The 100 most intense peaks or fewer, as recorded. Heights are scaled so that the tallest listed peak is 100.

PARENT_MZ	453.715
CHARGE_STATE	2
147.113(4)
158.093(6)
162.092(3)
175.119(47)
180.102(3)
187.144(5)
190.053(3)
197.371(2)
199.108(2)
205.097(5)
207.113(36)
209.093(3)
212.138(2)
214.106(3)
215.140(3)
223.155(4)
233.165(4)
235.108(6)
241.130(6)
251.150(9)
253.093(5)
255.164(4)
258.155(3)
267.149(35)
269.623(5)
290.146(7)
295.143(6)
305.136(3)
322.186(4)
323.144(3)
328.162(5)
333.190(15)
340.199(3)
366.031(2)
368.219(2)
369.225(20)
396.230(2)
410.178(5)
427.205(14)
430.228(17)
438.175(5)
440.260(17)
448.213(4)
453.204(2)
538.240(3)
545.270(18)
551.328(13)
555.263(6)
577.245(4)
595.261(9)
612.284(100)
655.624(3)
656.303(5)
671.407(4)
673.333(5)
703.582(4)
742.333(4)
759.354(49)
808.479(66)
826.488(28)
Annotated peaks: 158.093 (y1-17); 175.119 (y1); 205.097 (int. FG); 253.093 (int. HD); 267.149 (a2); 269.623 (y4-17^2+); 290.146 (y2); 295.143 (b2); 323.144 (int. GQH); 410.178 (y3-17); 427.205 (y3); 438.175 (int. GQHD); 538.240 (y4-17); 555.263 (y4); 595.261 (y5-17); 612.284 (y5); 742.333 (y6-17); 759.354 (y6)
Leading candidate: FFGQHDR [0.99]
Calculated monoisotopic mass: 905.4144 Da
Protein match: MYND-type zinc finger-containing chromatin reader ZMYND8 (ZMYND8, Q9ULU4)
Neutral mass: 905.415 Da
Stretches of unproven order: none

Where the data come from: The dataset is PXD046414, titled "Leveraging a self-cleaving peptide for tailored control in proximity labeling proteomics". The biological source of the sample is Homo sapiens. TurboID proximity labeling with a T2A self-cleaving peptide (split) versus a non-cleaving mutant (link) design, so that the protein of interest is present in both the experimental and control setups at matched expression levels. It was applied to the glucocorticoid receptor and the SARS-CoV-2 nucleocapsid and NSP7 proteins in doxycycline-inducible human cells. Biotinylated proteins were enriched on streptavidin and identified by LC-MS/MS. Experimental condition: material: cells; extract: streptavidin pull-down of biotinylated proteins. Protein cleavage by trypsin. The experiment used Q Exactive HF as its mass spectrometer. The software merged each recognised isotope cluster into one peak at charge 1.